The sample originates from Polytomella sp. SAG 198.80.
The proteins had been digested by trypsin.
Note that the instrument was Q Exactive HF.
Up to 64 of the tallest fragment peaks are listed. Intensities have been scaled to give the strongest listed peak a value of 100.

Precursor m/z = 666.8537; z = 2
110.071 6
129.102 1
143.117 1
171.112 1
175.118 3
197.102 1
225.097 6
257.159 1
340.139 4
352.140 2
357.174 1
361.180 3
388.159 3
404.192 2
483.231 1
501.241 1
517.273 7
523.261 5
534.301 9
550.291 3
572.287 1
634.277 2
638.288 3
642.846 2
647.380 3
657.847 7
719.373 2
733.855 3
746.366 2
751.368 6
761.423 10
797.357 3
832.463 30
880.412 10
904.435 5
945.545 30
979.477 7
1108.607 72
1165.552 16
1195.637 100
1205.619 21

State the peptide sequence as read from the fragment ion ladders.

From precursor m/z 666.8537 and charge 2+, the neutral mass comes to 1331.693 Da.

With water plus a proton (19.018) as the starting point, the y ladder from the C-terminus reads:
y1 175.118: +156.100 = R
y ion 534.301: +359.183 = a stretch of undetermined residues
y ion 647.380: +113.079 = L/I
y ion 761.423: +114.043 = N
y ion 832.463: +71.040 = A
y ion 945.545: +113.082 = L/I
y ion 1108.607: +163.062 = Y
y ion 1195.637: +87.030 = S
How far from the last y ion to MH+? 137.06 = H

For the b series, read from the N-terminus and start from a proton (1.007):
b2 225.097: +224.090 = a gap that could be H + S
b3 388.159: +163.062 = Y
b4 501.241: +113.082 = L/I

Result: HSYLANL[gap 359.183]R, incomplete where a mass is shown. Mass does not tell L from I, so L stands for either.

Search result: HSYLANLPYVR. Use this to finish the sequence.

359.183: PYV, 359.185 by calculation
Peptide mass: 1331.699 Da (calculated).

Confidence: 99%
Interpreted peaks: 110.071 [immonium H] | 175.118 [y1] | 197.102 [a2] | 225.097 [b2] | 257.159 [y2-NH3] | 388.159 [b3] | 483.231 [b4-H2O] | 501.241 [b4] | 517.273 [y4-NH3] | 534.301 [y4] | 647.380 [y5] | 657.847 [parent-H2O 2+] | 761.423 [y6] | 832.463 [y7] | 945.545 [y8] | 1108.607 [y9] | 1195.637 [y10]